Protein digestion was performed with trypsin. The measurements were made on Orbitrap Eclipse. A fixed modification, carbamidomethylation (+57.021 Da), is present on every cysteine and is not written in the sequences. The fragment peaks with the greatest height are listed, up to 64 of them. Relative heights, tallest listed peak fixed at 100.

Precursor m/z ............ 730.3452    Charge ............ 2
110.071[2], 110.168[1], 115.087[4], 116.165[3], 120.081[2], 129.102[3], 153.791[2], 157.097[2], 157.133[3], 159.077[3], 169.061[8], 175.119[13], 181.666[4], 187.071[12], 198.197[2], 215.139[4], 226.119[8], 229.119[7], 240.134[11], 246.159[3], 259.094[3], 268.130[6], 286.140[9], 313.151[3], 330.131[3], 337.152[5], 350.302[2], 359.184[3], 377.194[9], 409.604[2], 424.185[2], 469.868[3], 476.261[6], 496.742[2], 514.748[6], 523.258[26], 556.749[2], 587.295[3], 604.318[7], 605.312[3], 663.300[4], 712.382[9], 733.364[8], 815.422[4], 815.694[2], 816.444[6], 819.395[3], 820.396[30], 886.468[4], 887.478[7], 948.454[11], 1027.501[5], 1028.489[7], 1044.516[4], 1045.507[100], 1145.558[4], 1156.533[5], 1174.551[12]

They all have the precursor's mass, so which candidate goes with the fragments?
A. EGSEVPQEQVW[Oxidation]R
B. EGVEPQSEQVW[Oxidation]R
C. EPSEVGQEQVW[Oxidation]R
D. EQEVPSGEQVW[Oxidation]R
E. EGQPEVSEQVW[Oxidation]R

Candidate B, EGVEPQSEQVW[Oxidation]R.

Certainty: strong, 90%
Labelled peaks: 129.10 internal-GV-CO, 157.10 internal-GV, 159.08 a2, 169.06 b2-H2O, 175.12 y1, 187.07 b2, 226.12 internal-PQ, 229.12 internal-VE, 268.13 b3-H2O, 286.14 b3, 313.15 internal-PQS, 359.18 y2-H2O, 377.19 y2, 476.26 y3, 514.75 y8-NH3++, 523.26 y8++, 587.30 y4-NH3, 604.32 y4, 733.36 y5, 820.40 y6, 948.45 y7, 1027.50 y8-H2O, 1028.49 y8-NH3, 1045.51 y8, 1156.53 y9-H2O, 1174.55 y9